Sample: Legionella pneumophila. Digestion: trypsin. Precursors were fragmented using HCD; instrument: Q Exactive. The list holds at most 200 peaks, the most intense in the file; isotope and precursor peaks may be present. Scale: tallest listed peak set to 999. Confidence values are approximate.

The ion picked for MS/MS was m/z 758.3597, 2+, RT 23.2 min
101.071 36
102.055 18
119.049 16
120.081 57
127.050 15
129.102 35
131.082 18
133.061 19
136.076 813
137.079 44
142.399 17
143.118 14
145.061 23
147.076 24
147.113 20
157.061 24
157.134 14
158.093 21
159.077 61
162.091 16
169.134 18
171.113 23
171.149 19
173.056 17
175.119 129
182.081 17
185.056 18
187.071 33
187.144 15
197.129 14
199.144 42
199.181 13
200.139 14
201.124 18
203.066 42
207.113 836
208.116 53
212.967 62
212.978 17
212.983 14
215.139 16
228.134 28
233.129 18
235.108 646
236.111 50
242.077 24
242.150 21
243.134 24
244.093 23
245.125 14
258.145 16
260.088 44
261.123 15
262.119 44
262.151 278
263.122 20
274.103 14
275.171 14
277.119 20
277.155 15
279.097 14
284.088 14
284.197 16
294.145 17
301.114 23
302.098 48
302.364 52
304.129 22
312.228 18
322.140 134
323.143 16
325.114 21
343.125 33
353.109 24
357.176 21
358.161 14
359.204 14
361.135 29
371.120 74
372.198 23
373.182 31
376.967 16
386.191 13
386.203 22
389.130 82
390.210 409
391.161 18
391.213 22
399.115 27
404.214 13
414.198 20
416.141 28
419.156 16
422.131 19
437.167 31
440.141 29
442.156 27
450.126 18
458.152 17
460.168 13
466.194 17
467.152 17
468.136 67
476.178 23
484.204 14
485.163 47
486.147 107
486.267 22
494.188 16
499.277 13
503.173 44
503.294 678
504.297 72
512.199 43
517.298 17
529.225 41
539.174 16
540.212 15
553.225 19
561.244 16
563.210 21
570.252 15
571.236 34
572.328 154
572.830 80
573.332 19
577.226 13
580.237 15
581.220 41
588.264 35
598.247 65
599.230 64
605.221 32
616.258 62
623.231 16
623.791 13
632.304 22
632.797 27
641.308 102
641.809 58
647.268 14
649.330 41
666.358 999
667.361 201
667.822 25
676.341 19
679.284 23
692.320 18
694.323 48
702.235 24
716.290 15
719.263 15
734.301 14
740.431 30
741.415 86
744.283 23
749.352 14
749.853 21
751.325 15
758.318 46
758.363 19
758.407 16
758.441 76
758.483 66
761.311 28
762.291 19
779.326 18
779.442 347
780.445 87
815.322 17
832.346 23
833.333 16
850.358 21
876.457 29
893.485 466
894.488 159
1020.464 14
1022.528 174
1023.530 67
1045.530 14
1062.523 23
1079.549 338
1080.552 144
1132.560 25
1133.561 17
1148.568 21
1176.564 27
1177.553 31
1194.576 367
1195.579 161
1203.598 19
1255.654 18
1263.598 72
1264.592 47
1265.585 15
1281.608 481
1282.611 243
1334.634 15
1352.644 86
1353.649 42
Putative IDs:
1. YASN[Deamidated]GENLYLQSR (very high, 99%)
Formula: C65H98N18O24
Mass error: +3.1 ppm
Matched intensity: 77%
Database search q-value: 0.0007
Stretches of unproven order: none
Fragment ions: 101.07 = Q immonium; 102.06 = E immonium; 131.08 = internal AS-CO; 136.08 = Y immonium; 137.08 = Y immonium isotope; 145.06 = internal N[Deamidated]G-CO; 158.09 = y1-NH3; 159.08 = internal AS; 173.06 = internal N[Deamidated]G; 175.12 = y1; 185.06 = internal SN[Deamidated]-H2O; 187.07 = internal GE; 200.14 = internal NL-CO; 203.07 = internal SN[Deamidated]; 207.11 = a2; 208.12 = a2 isotope; 228.13 = internal NL; 235.11 = b2; 236.11 = b2 isotope; 242.08 = internal SN[Deamidated]G-H2O; 242.15 = internal LQ; 244.09 = internal EN; 245.13 = y2-NH3; 260.09 = internal SN[Deamidated]G; 262.15 = y2; 274.10 = internal ASN[Deamidated]; 277.16 = internal LY; 284.09 = internal N[Deamidated]GE-H2O; 294.15 = a3; 301.11 = internal GEN; 302.10 = internal N[Deamidated]GE; 304.13 = b3-H2O; 322.14 = b3; 323.14 = b3 isotope; 357.18 = internal ENL; 372.20 = y3-H2O; 373.18 = y3-NH3; 389.13 = internal SN[Deamidated]GE; 390.21 = y3; 391.21 = y3 isotope; 414.20 = internal GENL; 416.14 = internal N[Deamidated]GEN; 419.16 = b4-H2O; 437.17 = b4; 466.19 = a5; 476.18 = b5-H2O; 486.27 = y4-NH3; 494.19 = b5; 503.29 = y4; 504.30 = y4 isotope; 605.22 = b6-H2O; 623.23 = b6; 632.30 = y11-H2O++; 632.80 = y11-NH3++; 641.31 = y11++; 641.81 = y11++ isotope; 649.33 = y5-NH3; 666.36 = y5; 667.36 = y5 isotope; 667.82 = y12-H2O++; 719.26 = b7-H2O; 749.35 = precursor-H2O++; 749.85 = precursor-H2O++ isotope; 758.36 = precursor++; 779.44 = y6; 780.45 = y6 isotope; 832.35 = b8-H2O; 833.33 = b8-NH3; 850.36 = b8; 876.46 = y7-NH3; 893.49 = y7; 894.49 = y7 isotope; 1022.53 = y8; 1023.53 = y8 isotope; 1062.52 = y9-NH3; 1079.55 = y9; 1080.55 = y9 isotope; 1176.56 = y10-H2O; 1177.55 = y10-NH3; 1194.58 = y10; 1195.58 = y10 isotope; 1263.60 = y11-H2O; 1264.59 = y11-H2O isotope; 1265.59 = y11-H2O 2nd isotope; 1281.61 = y11; 1282.61 = y11 isotope; 1334.63 = y12-H2O; 1352.64 = y12; 1353.65 = y12 isotope